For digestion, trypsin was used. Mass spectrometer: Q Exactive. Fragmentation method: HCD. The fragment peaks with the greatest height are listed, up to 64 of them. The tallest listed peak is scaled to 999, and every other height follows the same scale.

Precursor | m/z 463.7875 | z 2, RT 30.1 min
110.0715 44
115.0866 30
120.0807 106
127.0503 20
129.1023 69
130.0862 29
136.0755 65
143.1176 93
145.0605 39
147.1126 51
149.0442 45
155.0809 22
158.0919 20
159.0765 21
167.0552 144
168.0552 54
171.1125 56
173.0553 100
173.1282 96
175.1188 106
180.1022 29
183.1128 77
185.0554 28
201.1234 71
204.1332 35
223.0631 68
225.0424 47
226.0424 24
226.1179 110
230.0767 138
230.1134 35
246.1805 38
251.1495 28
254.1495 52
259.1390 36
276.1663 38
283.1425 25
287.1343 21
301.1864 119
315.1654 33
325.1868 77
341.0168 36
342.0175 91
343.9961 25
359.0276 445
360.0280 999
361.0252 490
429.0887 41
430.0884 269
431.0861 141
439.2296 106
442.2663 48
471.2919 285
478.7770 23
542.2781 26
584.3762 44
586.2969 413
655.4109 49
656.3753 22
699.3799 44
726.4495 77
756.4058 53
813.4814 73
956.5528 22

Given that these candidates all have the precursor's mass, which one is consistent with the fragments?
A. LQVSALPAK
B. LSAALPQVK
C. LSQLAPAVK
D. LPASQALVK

B. The matched b and y ions number 2 for A, 8 for B, 6 for C and 3 for D.

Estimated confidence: 0.99
Annotation: 129.1023 -> y1-18, 130.0862 -> y1-17, 147.1126 -> y1, 173.1282 -> a2, 183.1128 -> b2-18, 201.1234 -> b2, 246.1805 -> y2, 254.1495 -> b3-18, 325.1868 -> b4-18, 471.2919 -> y4, 584.3762 -> y5, 655.4109 -> y6, 726.4495 -> y7, 813.4814 -> y8